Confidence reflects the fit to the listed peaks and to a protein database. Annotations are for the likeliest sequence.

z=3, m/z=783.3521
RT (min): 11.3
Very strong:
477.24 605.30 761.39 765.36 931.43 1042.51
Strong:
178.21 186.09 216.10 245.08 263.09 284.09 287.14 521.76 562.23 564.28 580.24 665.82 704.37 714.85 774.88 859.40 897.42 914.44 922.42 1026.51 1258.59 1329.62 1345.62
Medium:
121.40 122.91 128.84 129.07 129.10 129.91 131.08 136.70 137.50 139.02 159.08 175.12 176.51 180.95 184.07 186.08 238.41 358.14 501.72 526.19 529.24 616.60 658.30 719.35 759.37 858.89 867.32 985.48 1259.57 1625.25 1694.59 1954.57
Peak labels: 131.08 a2+ | 159.08 b2+ | 175.12 y1+ | 186.09 GAG internal | 216.10 b3+ | 287.14 b4+ | 477.24 y5+ | 521.76 y11++ | 529.24 b7+ | 605.30 y6+ | 704.37 y7+ | 761.39 y8+ | 897.42 y9-NH3+ | 914.44 y9+ | 985.48 y10+ | 1042.51 y11+ | 1258.59 y13+ | 1345.62 y14+
Peptide candidates:
#1 SAGAGQGSSNSVSDTGAH(+15.99)GVQGSSAR (prob. 90%)
Formula: C89H146N34O41 | Theoretical neutral mass: 2347.0385 Da | Error: -1.7 ppm | Backbone bonds with an ion: 14 of 25 | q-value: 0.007 | From protein: Histone-lysine N-methyltransferase SETD5 (SETD5, Q9C0A6) | Taxon: Homo sapiens | Residues whose order the peaks leave open: S1-A2, G5-G7, S8-V12, D14-T15, G22-A25

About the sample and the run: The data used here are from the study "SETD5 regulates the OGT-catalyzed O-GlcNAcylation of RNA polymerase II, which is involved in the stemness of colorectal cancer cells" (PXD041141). Organism(s): Homo sapiens. The study asks how SETD5 drives stemness of colorectal cancer cells and whether it mediates OGT-catalyzed O-GlcNAcylation of RNA polymerase II. For mass spectrometry, Flag-tagged SETD5 was expressed in HEK293T cells together with OGT under OGA inhibitor (Thiamet-G) treatment, immunoprecipitated, and gel-digested to map its O-GlcNAcylation sites. Anti-FLAG immunoprecipitation of SETD5, SDS-PAGE band excision, in-gel tryptic digestion; nanoLC C18 on an Orbitrap Fusion Lumos with HCD and oxonium-ion-triggered EThcD, data-dependent acquisition. Experimental condition: strain: HEK293T; material: cells, anti-FLAG immunoprecipitate (SETD5 gel band); genotype: Flag-SETD5 and OGT overexpression; treatment: Thiamet-G (OGA inhibitor); extract: anti-FLAG immunoprecipitation, in-gel tryptic digest. Digestion was done with trypsin. Data were collected with HCD fragmentation on Orbitrap Fusion Lumos.